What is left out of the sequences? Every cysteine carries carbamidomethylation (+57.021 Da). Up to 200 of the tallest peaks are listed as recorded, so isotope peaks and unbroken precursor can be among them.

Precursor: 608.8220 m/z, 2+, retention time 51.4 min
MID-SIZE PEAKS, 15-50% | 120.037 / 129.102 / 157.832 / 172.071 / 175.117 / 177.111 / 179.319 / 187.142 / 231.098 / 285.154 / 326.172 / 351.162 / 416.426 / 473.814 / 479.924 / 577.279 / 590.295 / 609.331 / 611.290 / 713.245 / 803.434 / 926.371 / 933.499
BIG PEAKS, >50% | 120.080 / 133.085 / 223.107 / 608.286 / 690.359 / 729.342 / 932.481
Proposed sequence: NGIELIAEAMR
Estimated confidence: high, 99%
Protein match: MITD1 C-terminal phospholipase D-like domain-containing protein (CELE_Y66D12A.10, Q95Q05) | Residues: 37-47 | Protein's organism: Caenorhabditis elegans
Peak identities: 172.071 b2, 175.117 y1, 285.154 b3, 577.279 y5, 690.359 y6, 803.434 y7, 932.481 y8

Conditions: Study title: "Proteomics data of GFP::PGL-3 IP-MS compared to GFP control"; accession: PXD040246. Sample species: Caenorhabditis elegans. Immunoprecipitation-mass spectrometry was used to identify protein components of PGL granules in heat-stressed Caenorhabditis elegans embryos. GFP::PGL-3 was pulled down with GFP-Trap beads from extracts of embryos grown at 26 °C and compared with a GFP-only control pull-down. The digest was prepared with trypsin. Which instrument and fragmentation? Orbitrap Exploris 480 and HCD.